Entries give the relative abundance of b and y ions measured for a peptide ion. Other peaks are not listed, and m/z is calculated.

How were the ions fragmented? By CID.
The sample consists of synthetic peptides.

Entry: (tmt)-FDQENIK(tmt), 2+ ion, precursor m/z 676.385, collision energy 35
376.276	33	y1
377.239	18	b1
489.360	12	y2
492.266	100	b2
603.403	28	y3
620.324	11	b3
732.445	11	y4
749.367	21	b4
860.504	62	y5
863.410	18	b5
975.531	20	y6
976.494	29	b6

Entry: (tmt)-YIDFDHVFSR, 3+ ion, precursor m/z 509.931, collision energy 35
175.119	4	y1
262.151	4	y2
323.177	61	y5²⁺
380.690	8	y6²⁺
393.234	5	b1
409.219	70	y3
454.225	100	y7²⁺
560.287	32	b7²⁺
568.280	2	y9²⁺
621.345	99	b3
633.821	3	b8²⁺
645.347	12	y5
677.337	3	b9²⁺
760.374	4	y6
768.413	6	b4
883.440	42	b5
1020.499	1	b6

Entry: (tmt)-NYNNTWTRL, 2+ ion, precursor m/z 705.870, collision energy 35
288.203	3	y2
344.213	17	b1
389.251	4	y3
507.276	10	b2
575.330	22	y4
621.319	12	b3
640.323	100	b8²⁺
676.378	13	y5
735.362	18	b4
790.421	8	y6
836.410	35	b5
904.464	15	y7
1022.489	19	b6
1067.527	21	y8
1123.537	12	b7

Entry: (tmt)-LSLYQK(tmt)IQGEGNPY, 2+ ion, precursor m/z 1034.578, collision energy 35
343.254	2	b1
430.286	2	b2
543.370	4	b3
636.262	2	y6
652.921	5	b7²⁺
706.434	4	b4
716.950	14	b8²⁺
745.461	5	b9²⁺
764.321	2	y7
809.982	26	b10²⁺
834.492	5	b5
838.493	9	b11²⁺
877.405	2	y8
895.514	100	b12²⁺
944.041	9	b13²⁺
1191.750	6	b6
1234.663	4	y9
1304.834	10	b7
1362.721	4	y10
1432.893	10	b8
1489.914	1	b9
1525.785	4	y11
1618.957	2	b10
1638.869	2	y12
1675.978	2	b11
1725.901	5	y13
1790.021	5	b12

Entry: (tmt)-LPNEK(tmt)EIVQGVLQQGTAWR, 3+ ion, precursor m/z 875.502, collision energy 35
343.254	17	b1
361.198	1	y2
432.235	2	y3
520.829	4	b5²⁺
533.283	2	y4
554.350	1	b3
585.350	21	b6²⁺
590.305	8	y5
641.892	22	b7²⁺
683.393	8	b4
691.426	23	b8²⁺
718.363	9	y6
755.456	37	b9²⁺
783.966	30	b10²⁺
833.501	32	b11²⁺
846.422	13	y7
890.043	15	b12²⁺
954.072	8	b13²⁺
959.506	17	y8
971.557	14	y15²⁺
1018.101	10	b14²⁺
1036.078	3	y16²⁺
1040.651	3	b5
1046.612	4	b15²⁺
1058.574	5	y9
1093.100	2	y17²⁺
1097.136	7	b16²⁺
1115.596	21	y10
1132.654	13	b17²⁺
1141.626	100	y18²⁺
1169.693	2	b6
1225.694	16	b18²⁺
1243.654	17	y11
1282.777	2	b7
1342.723	12	y12
1381.846	3	b8
1455.807	5	y13
1509.904	1	b9
1584.849	1	y14

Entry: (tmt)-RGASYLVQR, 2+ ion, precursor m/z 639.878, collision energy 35
386.271	33	b1
439.258	33	b6²⁺
488.793	33	b7²⁺
514.330	33	b3
515.330	17	y4
552.822	67	b8²⁺
601.362	33	b4
877.509	17	b6
893.484	100	y8
976.578	50	b7
1104.636	83	b8